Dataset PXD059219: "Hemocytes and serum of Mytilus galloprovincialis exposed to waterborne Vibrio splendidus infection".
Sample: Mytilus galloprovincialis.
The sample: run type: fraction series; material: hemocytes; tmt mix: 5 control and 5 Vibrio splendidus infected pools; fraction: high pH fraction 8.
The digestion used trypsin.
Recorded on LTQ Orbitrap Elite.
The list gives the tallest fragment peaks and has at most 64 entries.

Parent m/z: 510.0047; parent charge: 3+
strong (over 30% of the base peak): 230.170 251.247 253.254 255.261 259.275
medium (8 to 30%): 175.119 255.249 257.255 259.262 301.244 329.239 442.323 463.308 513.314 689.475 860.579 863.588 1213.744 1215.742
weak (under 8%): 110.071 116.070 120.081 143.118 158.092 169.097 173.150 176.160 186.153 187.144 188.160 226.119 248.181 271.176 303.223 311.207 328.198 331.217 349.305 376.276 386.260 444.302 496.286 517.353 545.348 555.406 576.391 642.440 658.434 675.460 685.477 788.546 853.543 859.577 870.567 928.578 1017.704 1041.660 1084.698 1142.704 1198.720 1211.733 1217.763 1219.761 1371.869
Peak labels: y1-NH3 = 158.09 | y1 = 175.12 | cleaved tag = 230.17 | y2-NH3 = 271.18 | a1 = 303.22 | y3-NH3 = 328.20 | b1 = 331.22 | b2 = 444.30 | y5-NH3 = 496.29 | y5 = 513.31 | a3 = 517.35 | b3 = 545.35 | b4 = 658.43 | y6-NH3 = 853.54 | y6 = 870.57 | y8 = 1084.70
Top hit: [+229.1629]-TLTIK[+229.1629]PAGLR
Reliability: 0.90
Elemental formula: C64[13C]8H128N16[15N]2O17
Theoretical neutral mass: 1526.9914 Da
Backbone bonds with an ion: 6 of 9
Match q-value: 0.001
Protein match: Hephaestin (MGAL_10B009401, A0A8B6EFS3)
Position in protein: 399-408
Organism: Mytilus galloprovincialis
Observed mass: 1526.992 Da
Order not shown by the fragments: P6-L9